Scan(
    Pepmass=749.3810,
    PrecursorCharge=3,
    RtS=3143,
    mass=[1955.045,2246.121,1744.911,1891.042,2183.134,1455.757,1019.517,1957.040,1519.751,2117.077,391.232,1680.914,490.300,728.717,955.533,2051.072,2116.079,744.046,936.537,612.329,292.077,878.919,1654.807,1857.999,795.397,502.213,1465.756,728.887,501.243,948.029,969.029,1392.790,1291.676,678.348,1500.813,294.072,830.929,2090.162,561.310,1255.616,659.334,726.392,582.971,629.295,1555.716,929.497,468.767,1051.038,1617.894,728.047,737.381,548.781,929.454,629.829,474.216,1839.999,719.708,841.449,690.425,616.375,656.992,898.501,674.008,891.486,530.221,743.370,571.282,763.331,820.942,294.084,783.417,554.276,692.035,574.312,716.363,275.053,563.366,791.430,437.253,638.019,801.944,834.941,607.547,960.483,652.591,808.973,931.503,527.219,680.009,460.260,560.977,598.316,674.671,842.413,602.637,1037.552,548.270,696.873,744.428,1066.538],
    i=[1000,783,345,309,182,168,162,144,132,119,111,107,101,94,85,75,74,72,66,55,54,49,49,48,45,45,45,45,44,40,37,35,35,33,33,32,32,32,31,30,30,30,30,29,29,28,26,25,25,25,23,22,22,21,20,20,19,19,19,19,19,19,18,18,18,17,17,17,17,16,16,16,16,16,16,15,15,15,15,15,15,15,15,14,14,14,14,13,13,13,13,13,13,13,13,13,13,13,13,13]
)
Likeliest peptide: MC[+57.0215]PLPKPM[+15.9949]QKPGM[+15.9949]IDVPFK
How sure: 0.90
Modifications: carbamidomethylation on C2, oxidation on M8 and oxidation on M13
Formula: C100H164N24O26S4
Calculated mass: 2245.1131 Da
Precursor mass error: +3.6 ppm
Explained intensity: 62%
Observed mass: 2245.121 Da
Order not shown by the fragments: M1-C2, P5-K6, P7-Q9, P11-D15, P17-K19
What each peak is: 292.077: b2, 391.232: y3, 474.216: a4, 490.300: y4, 501.243: internal KPM[+15.9949]Q, 502.213: b4, 574.312: y10++, 629.295: internal PGM[+15.9949]IDV, 629.829: y11-NH3++, 726.392: internal PKPM[+15.9949]QK, 728.047: prec-CH4SO+++, 743.370: prec-H2O+++, 878.919: b15++, 929.497: y16++, 969.029: y17-H2O++, 1019.517: y9, 1455.757: y13-CH4SO, 1519.751: y13, 1680.914: y15-CH4SO, 1744.911: y15, 1857.999: y16, 1891.042: y17-CH4SO, 1955.045: y17, 2051.072: y18-CH4SO, 2246.121: prec

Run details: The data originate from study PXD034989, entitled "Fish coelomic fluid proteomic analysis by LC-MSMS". Digestion was done with trypsin. Which instrument? timsTOF Pro.